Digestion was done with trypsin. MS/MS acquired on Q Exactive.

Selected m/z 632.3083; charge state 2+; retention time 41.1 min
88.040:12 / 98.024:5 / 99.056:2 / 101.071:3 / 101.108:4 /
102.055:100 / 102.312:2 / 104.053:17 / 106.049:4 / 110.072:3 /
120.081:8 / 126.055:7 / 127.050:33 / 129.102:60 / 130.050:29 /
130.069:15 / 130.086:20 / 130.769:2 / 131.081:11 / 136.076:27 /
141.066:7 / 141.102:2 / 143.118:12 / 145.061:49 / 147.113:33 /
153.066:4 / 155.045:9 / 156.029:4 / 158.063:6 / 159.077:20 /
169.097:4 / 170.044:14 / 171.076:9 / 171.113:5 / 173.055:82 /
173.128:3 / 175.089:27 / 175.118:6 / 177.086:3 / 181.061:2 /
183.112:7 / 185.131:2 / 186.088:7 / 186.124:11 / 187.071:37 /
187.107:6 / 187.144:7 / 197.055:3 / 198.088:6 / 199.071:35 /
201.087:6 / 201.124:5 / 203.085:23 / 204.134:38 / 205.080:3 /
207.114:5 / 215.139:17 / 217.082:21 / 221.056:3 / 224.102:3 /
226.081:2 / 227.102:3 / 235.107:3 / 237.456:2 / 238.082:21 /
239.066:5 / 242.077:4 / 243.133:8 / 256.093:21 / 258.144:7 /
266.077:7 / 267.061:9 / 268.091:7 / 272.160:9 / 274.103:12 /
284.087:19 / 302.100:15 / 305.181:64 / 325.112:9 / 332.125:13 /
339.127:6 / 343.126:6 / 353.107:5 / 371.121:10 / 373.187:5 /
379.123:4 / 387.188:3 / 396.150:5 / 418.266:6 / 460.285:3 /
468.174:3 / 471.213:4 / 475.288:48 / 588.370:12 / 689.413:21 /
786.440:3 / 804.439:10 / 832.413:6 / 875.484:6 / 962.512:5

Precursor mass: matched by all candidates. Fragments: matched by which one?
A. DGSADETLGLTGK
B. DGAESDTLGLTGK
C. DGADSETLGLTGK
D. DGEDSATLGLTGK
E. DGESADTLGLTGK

Option E: DGESADTLGLTGK. The b and y ions that match come to 8 for A, 9 for B, 8 for C, 10 for D and 12 for E.

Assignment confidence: very high
Peak annotations: E immonium (102.055); b2+ (173.055); y3+ (305.181); y1-H2O+ (129.102); a2+ (145.061); y5+ (475.288); y2+ (204.134); y1+ (147.113); y7+ (689.413); y1-NH3+ (130.086); b3-H2O+ (284.087); b3+ (302.100); a3+ (274.103); a1+ (88.040); y6+ (588.370); y2-H2O+ (186.124); y8+ (804.439); b4-H2O+ (371.121); b2-H2O+ (155.045); internal-TLG (272.160); y4+ (418.266); y2-NH3+ (187.107); y9+ (875.484); y10+ (962.512); K immonium (101.108); y8-H2O+ (786.440); internal-DTLG (387.188)